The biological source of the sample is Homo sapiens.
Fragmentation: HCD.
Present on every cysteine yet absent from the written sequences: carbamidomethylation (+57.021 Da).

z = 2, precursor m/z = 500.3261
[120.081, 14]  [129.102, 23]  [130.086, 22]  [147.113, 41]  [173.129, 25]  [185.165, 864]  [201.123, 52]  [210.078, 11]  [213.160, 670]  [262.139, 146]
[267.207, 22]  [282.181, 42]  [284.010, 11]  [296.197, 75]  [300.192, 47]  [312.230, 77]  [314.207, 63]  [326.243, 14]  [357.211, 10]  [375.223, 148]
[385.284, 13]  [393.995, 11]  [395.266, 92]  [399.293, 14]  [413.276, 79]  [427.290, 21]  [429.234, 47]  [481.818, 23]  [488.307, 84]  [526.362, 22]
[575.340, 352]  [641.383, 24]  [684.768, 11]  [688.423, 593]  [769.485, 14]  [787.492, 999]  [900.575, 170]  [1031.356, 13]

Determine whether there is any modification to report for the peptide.
No reportable modification.

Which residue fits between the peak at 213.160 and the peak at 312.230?
The gap amounts to 99.070; the matching residue is valine (V) at residue mass 99.068.

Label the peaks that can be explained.
  147.113 y1
  262.139 y2
  375.223 y3
  488.307 y4
  575.340 y5
  688.423 y6
  787.492 y7
  900.575 y8
  213.160 b2
  312.230 b3
  129.102 y1-18
  130.086 y1-17
  357.211 y3-18
  769.485 y7-18
  185.165 a2
  173.129 int(LS-28)
  201.123 int(LS)
  282.181 int(VLS-18)
  296.197 int(LSL-18)
  300.192 int(VLS)
  314.207 int(LSL)
  326.243 int(LVL)
  413.276 int(LVLS)
  427.290 int(LSLL)
  429.234 int(SLLD)

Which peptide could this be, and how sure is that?
- VLVLSLLDK: very high

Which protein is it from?
Caveolae-associated protein 1 (CAVIN1, Q6NZI2), residues 52 to 60.

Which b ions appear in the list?
b2 and b3.